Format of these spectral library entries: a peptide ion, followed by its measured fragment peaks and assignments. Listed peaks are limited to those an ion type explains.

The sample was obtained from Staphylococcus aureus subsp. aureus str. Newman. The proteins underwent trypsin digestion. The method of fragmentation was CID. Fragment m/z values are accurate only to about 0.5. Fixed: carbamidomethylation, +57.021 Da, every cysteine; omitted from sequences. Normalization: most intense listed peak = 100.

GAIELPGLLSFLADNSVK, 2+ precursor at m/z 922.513
456.29 6 a5
484.34 11 b5
562.40 7 y5
633.43 14 y6
681.17 16 y13++
737.79 12 y14++
746.64 8 y7
751.54 14 b8
752.59 5 b8 iso1
864.65 16 b9
865.75 4 b9 iso1
893.62 11 y8
894.65 6 y8 iso1
951.63 8 b10
952.76 4 b10 iso1
980.70 22 y9
981.73 9 y9 iso1
1093.77 23 y10
1094.79 9 y10 iso1
1098.94 5 b11
1206.92 4 y11
1207.99 3 y11 iso1
1211.94 10 b12
1212.91 4 b12 iso1
1263.94 5 y12
1283.04 5 b13
1360.98 100 y13
1361.97 50 y13 iso1
1473.99 5 y14
1475.05 4 y14 iso1
Probability correct: 99%

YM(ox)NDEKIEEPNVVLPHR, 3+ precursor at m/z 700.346
311.10 16 b2
409.21 62 y3
410.30 13 y3 iso1
466.38 79 y8++
522.28 65 y4
523.35 20 y4 iso1
584.94 11 b9++
621.34 100 y5
622.45 33 y5 iso1
633.25 11 b10++
690.45 19 b11++
720.58 16 y6
731.04 12 b12-H2O++
740.03 53 b12++
789.61 37 b13++
894.86 36 y15++ or b15++
910.38 13 b7
931.57 27 y8
963.07 13 b16++
1039.46 15 b8
1168.52 46 b9
1169.55 29 b9 iso1
Probability correct: 99%

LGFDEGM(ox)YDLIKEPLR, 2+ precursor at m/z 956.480
385.25 72 y3
514.37 57 y4
642.43 84 y5
740.53 73 y12++
755.53 45 y6
868.56 100 y7
869.68 24 y7 iso1
911.47 24 b8-H2O
947.82 90 precursor-H2O++
983.66 34 y8
1044.50 34 b9
1146.78 60 y9
1350.77 46 y11
1351.83 35 y11 iso1
1510.85 24 b13-NH3
1527.75 29 b13
1528.88 24 b13 iso1
Probability correct: 99%

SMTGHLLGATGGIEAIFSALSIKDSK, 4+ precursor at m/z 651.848
234.12 5 y2
476.42 13 b10-H2O++
485.43 5 b10++
579.80 17 y17+++
590.18 10 y5 or b13-H2O++
640.35 7 y12++
705.19 40 y13++
790.14 46 y15++
790.77 73 y7
796.55 100 y24+++
818.72 61 y16++
868.83 17 y17++
924.34 10 y19-H2O++ or y19-NH3++
933.37 14 y19++
Probability correct: 99%

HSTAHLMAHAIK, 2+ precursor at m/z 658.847
225.15 3 b2
331.25 3 y3
468.46 4 y4
493.97 8 b9++
516.41 4 b5-H2O
534.26 3 b5
547.08 7 y10++
577.07 10 b11-H2O++
586.03 27 b11++
590.46 14 y11++
647.54 6 b6
649.97 100 precursor-H2O++
670.53 5 y6
783.55 5 y7
849.58 4 b8
920.64 8 y8
921.59 4 y8 iso1
991.74 4 y9
1057.59 4 b10
1092.76 9 y10
1093.94 4 y10 iso1
Probability correct: 99%

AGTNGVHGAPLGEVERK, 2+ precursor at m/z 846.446
432.22 9 y3
597.22 9 y11++
637.40 14 b7
747.45 10 b9-H2O
765.39 16 b9
782.40 100 y15++
909.60 12 y8-H2O
927.64 40 y8
928.70 20 y8 iso1
1055.82 45 y10
1056.63 14 y10 iso1
1192.70 33 y11
1193.79 21 y11 iso1
Probability correct: 99%